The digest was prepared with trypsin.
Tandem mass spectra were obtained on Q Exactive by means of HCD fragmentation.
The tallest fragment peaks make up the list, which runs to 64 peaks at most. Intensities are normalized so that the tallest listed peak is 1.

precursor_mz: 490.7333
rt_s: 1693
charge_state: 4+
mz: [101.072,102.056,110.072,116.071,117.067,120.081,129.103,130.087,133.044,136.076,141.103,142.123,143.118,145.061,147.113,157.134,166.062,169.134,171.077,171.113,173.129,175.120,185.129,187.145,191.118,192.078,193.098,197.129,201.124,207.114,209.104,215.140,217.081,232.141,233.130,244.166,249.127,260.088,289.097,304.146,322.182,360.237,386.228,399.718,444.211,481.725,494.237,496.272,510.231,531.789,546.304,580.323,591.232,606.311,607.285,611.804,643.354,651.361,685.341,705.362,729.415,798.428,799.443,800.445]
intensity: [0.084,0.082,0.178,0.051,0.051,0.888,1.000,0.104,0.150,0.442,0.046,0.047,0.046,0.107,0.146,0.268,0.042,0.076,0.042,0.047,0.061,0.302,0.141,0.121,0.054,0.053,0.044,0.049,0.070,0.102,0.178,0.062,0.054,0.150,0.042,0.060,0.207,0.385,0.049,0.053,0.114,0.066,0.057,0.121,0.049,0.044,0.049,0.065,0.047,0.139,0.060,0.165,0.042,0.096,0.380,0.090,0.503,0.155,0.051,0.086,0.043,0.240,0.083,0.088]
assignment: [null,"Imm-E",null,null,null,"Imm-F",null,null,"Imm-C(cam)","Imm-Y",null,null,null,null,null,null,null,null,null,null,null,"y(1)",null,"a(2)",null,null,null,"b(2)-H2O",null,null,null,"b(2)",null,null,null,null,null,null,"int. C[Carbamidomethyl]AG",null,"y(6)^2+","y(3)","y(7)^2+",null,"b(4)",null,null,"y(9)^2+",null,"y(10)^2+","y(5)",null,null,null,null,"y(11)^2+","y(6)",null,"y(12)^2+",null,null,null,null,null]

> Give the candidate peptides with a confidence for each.
ITDNM[Oxidation]FC[Carbamidomethyl]AGYKPGEGKR - 0.99

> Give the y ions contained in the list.
y1, y3, y5, y6, y7, y9, y10, y11 and y12.

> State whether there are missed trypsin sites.
1; cleavage was missed after K16.

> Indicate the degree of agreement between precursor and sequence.
We calculate m/z 490.7317, so the error is +3.2 ppm.